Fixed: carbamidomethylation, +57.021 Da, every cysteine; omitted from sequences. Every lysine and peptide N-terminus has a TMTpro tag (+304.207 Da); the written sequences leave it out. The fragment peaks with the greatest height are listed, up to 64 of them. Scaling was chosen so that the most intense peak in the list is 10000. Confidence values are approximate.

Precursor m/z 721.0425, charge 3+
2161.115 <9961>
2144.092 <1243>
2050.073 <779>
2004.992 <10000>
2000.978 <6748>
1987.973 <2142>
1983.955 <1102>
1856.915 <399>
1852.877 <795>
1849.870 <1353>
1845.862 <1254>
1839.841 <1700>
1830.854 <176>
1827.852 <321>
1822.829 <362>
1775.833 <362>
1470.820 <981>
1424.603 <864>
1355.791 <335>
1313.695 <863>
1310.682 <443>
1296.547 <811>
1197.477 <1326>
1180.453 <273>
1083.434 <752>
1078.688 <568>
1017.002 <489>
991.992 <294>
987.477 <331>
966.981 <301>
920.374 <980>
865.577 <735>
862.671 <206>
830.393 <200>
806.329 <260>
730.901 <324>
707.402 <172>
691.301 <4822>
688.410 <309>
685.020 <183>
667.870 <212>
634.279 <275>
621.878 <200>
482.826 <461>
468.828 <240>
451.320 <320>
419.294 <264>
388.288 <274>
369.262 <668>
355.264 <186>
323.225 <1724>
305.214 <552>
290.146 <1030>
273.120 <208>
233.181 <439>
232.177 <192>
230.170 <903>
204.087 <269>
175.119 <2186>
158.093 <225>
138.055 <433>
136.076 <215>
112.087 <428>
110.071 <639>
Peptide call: KQVNYNDGSQEDR
Assignment confidence: 0.99
Molecular formula: C78[13C]14H147N23[15N]4O32 | Monoisotopic mass: 2160.1057 Da | Error: +0.0 ppm | Intensity explained: 42% | Species: Rattus norvegicus | Order not shown by the fragments: S9-E11
Labelled peaks:
ion	m/z
R-NH3 immonium	112.087
Y immonium	136.076
y1-NH3	158.093
y1	175.119
y2-NH3	273.120
y2	290.146
tag ion	305.214
b1^2+	369.262
b3^2+	482.826
y5	634.279
y6	691.301
y7	806.329
b2	865.577
y8	920.374
b4	1078.688
y9	1083.434
y10-NH3	1180.453
y10	1197.477
y11	1296.547
b6	1355.791
y12	1424.603
b7	1470.820
precursor	2161.115

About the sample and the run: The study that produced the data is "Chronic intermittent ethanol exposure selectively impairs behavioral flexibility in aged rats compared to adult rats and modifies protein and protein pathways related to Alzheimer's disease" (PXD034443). The sample was taken from Rattus norvegicus. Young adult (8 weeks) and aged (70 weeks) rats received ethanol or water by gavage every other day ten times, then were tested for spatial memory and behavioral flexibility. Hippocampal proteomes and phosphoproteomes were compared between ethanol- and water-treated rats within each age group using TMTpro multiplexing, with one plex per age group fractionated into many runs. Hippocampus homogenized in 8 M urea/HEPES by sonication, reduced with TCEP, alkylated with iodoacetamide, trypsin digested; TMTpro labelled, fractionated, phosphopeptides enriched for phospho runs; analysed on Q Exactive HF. Recorded for this sample: material: hippocampus; time: young adult (8 weeks old at start); tmt mix: ethanol gavage and water gavage rats; fraction: 1. The peptides come from proteins digested with trypsin. Note that the instrument was Q Exactive HF.